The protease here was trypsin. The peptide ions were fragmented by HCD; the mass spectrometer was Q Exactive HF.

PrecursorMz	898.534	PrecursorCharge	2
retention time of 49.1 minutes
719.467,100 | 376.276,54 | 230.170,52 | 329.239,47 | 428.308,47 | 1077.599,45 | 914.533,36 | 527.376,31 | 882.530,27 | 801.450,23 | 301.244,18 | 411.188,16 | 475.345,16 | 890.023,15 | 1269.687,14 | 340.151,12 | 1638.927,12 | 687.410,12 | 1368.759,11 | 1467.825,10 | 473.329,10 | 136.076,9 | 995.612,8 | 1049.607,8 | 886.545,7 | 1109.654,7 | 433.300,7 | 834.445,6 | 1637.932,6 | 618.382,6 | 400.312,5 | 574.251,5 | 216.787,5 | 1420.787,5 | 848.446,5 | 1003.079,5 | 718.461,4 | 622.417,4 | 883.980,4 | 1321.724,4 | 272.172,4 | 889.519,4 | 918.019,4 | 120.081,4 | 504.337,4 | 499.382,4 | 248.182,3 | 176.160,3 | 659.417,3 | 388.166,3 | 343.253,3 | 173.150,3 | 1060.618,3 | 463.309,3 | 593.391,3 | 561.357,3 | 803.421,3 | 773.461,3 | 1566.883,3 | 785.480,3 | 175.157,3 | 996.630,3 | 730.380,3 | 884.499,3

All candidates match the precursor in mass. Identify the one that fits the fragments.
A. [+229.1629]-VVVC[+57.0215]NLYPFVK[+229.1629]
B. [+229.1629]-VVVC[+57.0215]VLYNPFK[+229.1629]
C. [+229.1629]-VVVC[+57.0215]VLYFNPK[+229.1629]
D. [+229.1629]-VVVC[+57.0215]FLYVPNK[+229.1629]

Which one? A, [+229.1629]-VVVC[+57.0215]NLYPFVK[+229.1629]. The b and y ions that match come to 19 for A, 10 for B, 11 for C and 10 for D.

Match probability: 0.99
Fragment ions: 376.28 y1; 475.35 y2; 622.42 y3; 719.47 y4; 882.53 y5; 995.61 y6; 1109.65 y7; 1269.69 y8; 1368.76 y9; 1467.83 y10; 329.24 b1; 428.31 b2; 527.38 b3; 687.41 b4; 801.45 b5; 914.53 b6; 1077.60 b7; 1321.72 b9; 1420.79 b10; 301.24 a1; 400.31 a2; 499.38 a3; 773.46 a5; 886.55 a6; 1049.61 a7; 889.52 p-H2O++; 890.02 p-NH3++; 388.17 int. C[+57.0215]NL; 120.08 imm. F; 136.08 imm. Y; 230.17 cleaved tag